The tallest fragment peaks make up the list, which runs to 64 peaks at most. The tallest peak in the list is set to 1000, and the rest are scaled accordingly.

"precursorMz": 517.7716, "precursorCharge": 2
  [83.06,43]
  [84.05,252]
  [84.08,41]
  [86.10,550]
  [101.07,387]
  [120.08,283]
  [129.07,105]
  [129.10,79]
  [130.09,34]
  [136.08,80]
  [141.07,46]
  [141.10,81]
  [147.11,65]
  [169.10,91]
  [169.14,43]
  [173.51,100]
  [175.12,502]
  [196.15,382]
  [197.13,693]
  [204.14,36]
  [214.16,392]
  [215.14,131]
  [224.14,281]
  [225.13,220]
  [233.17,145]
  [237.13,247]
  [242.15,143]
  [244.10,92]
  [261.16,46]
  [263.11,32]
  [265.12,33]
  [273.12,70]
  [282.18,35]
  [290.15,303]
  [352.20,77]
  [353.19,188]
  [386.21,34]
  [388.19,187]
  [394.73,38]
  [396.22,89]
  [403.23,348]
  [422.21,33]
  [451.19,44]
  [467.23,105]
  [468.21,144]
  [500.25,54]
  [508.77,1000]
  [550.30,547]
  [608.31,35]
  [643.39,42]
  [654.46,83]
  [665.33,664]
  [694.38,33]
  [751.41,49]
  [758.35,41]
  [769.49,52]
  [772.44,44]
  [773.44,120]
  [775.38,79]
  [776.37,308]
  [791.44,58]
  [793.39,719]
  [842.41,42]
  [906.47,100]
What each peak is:
175.12  y1 +R
290.15  y2 +D
403.23  y3 +L
550.30  y4 +F
665.33  y5 +D
793.39  y6 +Q
906.47  y7 +L
242.15  b2 +QL
273.12  y2-NH3
386.21  y3-NH3
775.38  y6-H2O
776.37  y6-NH3
388.19  y6-H2O++
224.14  b2-H2O
225.13  b2-NH3
352.20  b3-H2O
353.19  b3-NH3
467.23  b4-H2O
468.21  b4-NH3
842.41  b7-H2O
101.07  a1
214.16  a2
508.77  prec-H2O++
233.17  int(FL-CO)
244.10  int(QD)
261.16  int(FL)
263.11  int(DF)
84.05  Imm-Q-NH3
86.10  Imm-L/I
120.08  Imm-F
Proposed sequence: QLQDFLDR
Reliability: firm, 99%
Other candidates: none
Modifications: none; Chemical formula: C45H71N13O15; Precursor error: +9.1 ppm; Matched intensity: 72%; Source protein: Sulfite reductase [NADPH] subunit beta (MET5, P47169); Protein positions: 625-632; Measured neutral mass: 1033.529 Da; Residues whose order the peaks leave open: none

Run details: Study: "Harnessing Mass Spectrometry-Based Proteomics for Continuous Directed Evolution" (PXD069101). The sample is from Saccharomyces cerevisiae. Conditions of this sample: method: nano C18 LC, Orbitrap Fusion DDA, label-free. Digestion of the proteins employed trypsin. Tandem mass spectra were obtained by HCD.